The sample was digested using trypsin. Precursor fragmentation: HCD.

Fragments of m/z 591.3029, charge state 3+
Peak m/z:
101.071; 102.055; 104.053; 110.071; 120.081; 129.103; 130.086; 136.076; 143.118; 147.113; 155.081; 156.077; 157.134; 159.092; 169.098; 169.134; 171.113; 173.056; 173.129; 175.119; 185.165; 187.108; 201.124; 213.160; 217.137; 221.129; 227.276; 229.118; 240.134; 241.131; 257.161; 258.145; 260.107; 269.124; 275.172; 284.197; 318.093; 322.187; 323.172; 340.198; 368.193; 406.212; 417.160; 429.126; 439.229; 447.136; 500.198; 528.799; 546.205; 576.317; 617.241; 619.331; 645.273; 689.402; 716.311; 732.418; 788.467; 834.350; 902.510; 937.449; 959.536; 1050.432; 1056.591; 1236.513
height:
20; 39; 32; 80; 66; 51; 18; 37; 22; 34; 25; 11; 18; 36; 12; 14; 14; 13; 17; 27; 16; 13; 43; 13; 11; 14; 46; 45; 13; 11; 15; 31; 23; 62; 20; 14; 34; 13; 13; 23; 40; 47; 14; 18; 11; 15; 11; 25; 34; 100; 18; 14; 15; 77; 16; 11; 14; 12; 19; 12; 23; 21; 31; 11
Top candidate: VESDDVAPGNVLGIMQK
Chance of being right: 99%
Other candidates: n/a
Modified residues: none; Formula: C75H126N20O27S; Calculated monoisotopic mass: 1770.8822 Da; Precursor error: +2.6 ppm; Explained intensity: 56%; Bond coverage: 12 of 16; Measured neutral mass: 1770.887 Da; Stretches of unproven order: V1-E2, S3-D5, G13-I14
Peak identities: 576.317 y5, 689.402 y6, 269.124 internal PGN, 129.103 y1-18, 406.212 y3, 229.118 b2, 201.124 a2, 368.193 internal PGNV, 102.055 imm E, 147.113 y1, 546.205 b5, 318.093 internal SDD, 104.053 imm M, 258.145 y2-17, 1056.591 y10, 528.799 y10(2+), 959.536 y9, 101.071 imm Q, 275.172 y2, 902.510 y8, 130.086 y1-17, 716.311 b7, 257.161 y2-18, 447.136 internal ESDD, 645.273 b6, 284.197 internal LGI, 788.467 y7, 417.160 internal SDDV